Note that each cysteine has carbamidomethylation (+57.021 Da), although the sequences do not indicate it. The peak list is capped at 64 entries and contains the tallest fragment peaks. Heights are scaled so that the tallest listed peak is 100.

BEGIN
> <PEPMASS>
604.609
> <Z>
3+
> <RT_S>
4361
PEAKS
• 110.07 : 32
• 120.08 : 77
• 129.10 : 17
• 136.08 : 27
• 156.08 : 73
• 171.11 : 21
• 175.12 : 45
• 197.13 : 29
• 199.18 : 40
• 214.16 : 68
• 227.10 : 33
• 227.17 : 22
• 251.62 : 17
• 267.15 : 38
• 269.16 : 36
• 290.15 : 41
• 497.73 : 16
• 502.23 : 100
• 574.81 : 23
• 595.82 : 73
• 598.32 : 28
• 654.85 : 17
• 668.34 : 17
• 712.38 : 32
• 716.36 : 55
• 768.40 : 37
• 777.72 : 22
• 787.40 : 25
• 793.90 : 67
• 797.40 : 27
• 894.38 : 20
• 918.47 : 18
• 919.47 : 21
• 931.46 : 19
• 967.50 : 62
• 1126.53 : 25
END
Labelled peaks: 175.12 -> y1+ +R | 290.15 -> y2+ +D | 502.23 -> y4+ +PD | 251.62 -> y4++ | 716.36 -> y6+ +LT | 787.40 -> y7+ +A | 894.38 -> b8+ | 1126.53 -> y10-H2O+ | 267.15 -> a2+ | 120.08 -> immonium F
Best hit: FFGGCVPEMALTPDDR
Match confidence: strong, 90%
Molecular formula: C79H118N20O25S2 | Calculated monoisotopic mass: 1810.8018 Da | Share of listed intensity explained: 33% | Bonds covered: 6 of 15 | From protein: Methionine--tRNA ligase, cytoplasmic (Mars1, Q68FL6) | Protein positions: 666-681 | Species: Mus musculus | Neutral mass: 1810.805 Da | Order taken from the database: F1-E8, L11-T12, P13-D14

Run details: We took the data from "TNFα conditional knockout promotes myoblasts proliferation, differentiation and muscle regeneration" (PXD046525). The material is from Mus musculus. Sample conditions: material: primary myoblasts; genotype: floxed control (Tnf flox); time: 2 days differentiation; extract: cytoplasmic protein fraction. The enzyme used for digestion was trypsin. Instrument: Orbitrap Exploris 480; fragmentation: HCD.